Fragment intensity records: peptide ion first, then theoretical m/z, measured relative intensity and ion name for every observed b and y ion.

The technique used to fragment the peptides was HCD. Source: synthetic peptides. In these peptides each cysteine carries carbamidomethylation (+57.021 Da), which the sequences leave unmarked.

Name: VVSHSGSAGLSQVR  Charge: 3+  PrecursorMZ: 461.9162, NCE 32
175.119 <100> y1; 199.144 <50> b2; 245.143 <40> y4²⁺
274.187 <110> y2; 301.685 <20> y5²⁺; 402.246 <150> y3
423.235 <30> b4; 489.278 <1000> y4; 510.267 <30> b5
549.786 <60> y11²⁺; 567.289 <30> b6; 593.302 <60> y12²⁺
602.362 <120> y5; 642.836 <40> y13²⁺; 654.321 <80> b7
659.383 <230> y6; 725.358 <30> b8; 730.421 <40> y7
782.379 <250> b9; 817.453 <20> y8; 874.474 <60> y9
895.463 <20> b10; 961.506 <100> y10

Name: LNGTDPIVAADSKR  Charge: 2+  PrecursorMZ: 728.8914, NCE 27
175.119 <61> y1; 228.134 <151> b2; 285.156 <61> b3
390.246 <91> y3; 478.780 <273> y9²⁺; 501.230 <303> b5
505.273 <30> y4; 536.293 <91> y10²⁺; 576.310 <91> y5
615.328 <303> y12²⁺; 647.347 <303> y6; 672.349 <273> y13²⁺
746.416 <273> y7; 810.436 <61> b8; 956.552 <1000> y9
1071.579 <273> y10; 1229.648 <212> y12

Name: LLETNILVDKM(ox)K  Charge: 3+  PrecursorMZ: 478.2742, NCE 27
147.113 <20> y1; 227.175 <200> b2; 294.148 <40> y2
318.673 <20> y5²⁺; 356.218 <20> b3; 375.215 <20> y6²⁺
422.243 <90> y3; 488.778 <70> y8²⁺; 537.270 <130> y4
539.302 <210> y9²⁺; 571.309 <80> b5; 603.824 <1000> y10²⁺
636.339 <220> y5; 660.366 <510> y11²⁺; 684.393 <50> b6
749.423 <260> y6; 862.507 <60> y7; 976.550 <50> y8
1077.597 <20> y9

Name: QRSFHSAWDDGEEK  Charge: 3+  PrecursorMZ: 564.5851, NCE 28
147.113 <412> y1; 276.155 <353> y2; 328.667 <853> b5²⁺
372.183 <1000> b6²⁺; 407.701 <618> b7²⁺; 439.680 <88> y7²⁺
462.219 <265> y4; 500.741 <118> b8²⁺; 518.715 <59> y9²⁺
519.267 <382> b4; 558.255 <559> b9²⁺; 577.246 <265> y5
615.768 <323> b10²⁺; 644.279 <235> b11²⁺; 656.326 <382> b5
692.273 <441> y6; 708.800 <824> b12²⁺; 743.358 <59> b6
773.321 <294> b13²⁺; 814.395 <177> b7; 878.353 <735> y7
949.390 <412> y8; 1036.422 <559> y9

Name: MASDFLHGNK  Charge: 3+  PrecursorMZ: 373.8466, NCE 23
131.081 <40> y2²⁺; 147.113 <70> y1; 203.085 <110> b2
228.122 <40> y4²⁺; 261.156 <40> y2; 318.177 <150> y3
405.144 <10> b4; 415.711 <140> y7²⁺; 455.236 <210> y4
459.227 <780> y8²⁺; 494.746 <1000> y9²⁺; 568.320 <110> y5
715.389 <110> y6; 830.416 <120> y7; 917.448 <40> y8

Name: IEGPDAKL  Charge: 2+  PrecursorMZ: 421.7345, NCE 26
132.102 <30> y1; 243.134 <580> b2; 260.197 <120> y2
272.160 <30> y5²⁺; 300.155 <60> b3; 300.671 <40> y6²⁺
331.234 <160> y3; 356.187 <10> b7²⁺; 365.193 <20> y7²⁺
446.261 <30> y4; 512.235 <20> b5; 543.314 <80> y5
600.335 <1000> y6; 711.367 <120> b7; 729.378 <370> y7

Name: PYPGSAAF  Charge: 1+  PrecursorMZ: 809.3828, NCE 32
166.086 <20> y1; 237.123 <70> y2; 261.123 <130> b2
358.176 <20> b3; 415.198 <40> b4; 502.230 <40> b5
549.267 <1000> y6; 573.267 <30> b6; 644.304 <50> b7
712.330 <110> y7